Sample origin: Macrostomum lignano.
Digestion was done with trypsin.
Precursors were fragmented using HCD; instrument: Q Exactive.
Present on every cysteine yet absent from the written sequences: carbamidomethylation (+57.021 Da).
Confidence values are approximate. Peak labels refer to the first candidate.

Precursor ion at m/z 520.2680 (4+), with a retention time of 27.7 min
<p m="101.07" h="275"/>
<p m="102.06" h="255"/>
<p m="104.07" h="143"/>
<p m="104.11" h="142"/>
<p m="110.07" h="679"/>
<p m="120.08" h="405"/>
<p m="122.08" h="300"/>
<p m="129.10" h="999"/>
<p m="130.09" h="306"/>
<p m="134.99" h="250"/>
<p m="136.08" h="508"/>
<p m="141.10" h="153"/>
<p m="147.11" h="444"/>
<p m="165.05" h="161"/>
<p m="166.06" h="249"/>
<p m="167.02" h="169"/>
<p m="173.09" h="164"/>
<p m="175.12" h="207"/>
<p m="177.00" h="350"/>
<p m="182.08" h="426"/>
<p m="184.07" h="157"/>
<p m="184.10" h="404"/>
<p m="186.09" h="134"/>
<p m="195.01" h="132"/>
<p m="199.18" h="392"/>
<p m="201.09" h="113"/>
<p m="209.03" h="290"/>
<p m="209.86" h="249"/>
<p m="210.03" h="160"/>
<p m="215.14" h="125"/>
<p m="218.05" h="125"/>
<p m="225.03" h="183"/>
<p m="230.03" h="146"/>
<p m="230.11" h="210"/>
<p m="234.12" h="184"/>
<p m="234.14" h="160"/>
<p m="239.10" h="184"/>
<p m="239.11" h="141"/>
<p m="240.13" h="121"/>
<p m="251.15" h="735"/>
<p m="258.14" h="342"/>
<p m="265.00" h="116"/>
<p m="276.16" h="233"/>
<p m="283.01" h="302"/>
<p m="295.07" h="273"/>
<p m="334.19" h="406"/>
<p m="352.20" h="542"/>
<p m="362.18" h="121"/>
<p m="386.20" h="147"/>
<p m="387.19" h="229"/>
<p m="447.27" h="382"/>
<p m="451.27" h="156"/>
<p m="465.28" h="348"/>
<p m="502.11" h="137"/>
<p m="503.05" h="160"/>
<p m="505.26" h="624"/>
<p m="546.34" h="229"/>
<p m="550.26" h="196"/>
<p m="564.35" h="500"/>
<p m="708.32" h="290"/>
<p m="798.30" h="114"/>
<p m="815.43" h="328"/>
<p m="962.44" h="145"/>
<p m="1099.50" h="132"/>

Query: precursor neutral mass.
Neutral mass: 2077.043 Da; formula: (m/z − 1.00728) × 4.

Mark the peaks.
y1+ +K	147.11
y2+ +E	276.16
y4+ +TQ	505.26
y8+	962.44
y9+ +H	1099.50
y9++	550.26
y12++ +STQ	708.32
b2+ +IH	251.15
b3+ +T	352.20
b4+ +I	465.28
b5+ +V	564.35
y1-H2O+	129.10
y1-NH3+	130.09
y2-H2O+	258.14
y3-H2O+	386.20
y3-NH3+	387.19
b3-H2O+	334.19
b4-H2O+	447.27
b5-H2O+	546.34
HTIV internal	451.27
imm Q	101.07
imm E	102.06
imm H	110.07

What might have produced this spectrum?
1) IHTIVVSTQHDDNITQEK	confident

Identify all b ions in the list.
b2, b3, b4 and b5.

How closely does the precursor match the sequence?
The theoretical m/z is 520.2683, which gives an error of -0.5 ppm.

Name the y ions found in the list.
y1, y2, y4, y8, y9 and y12.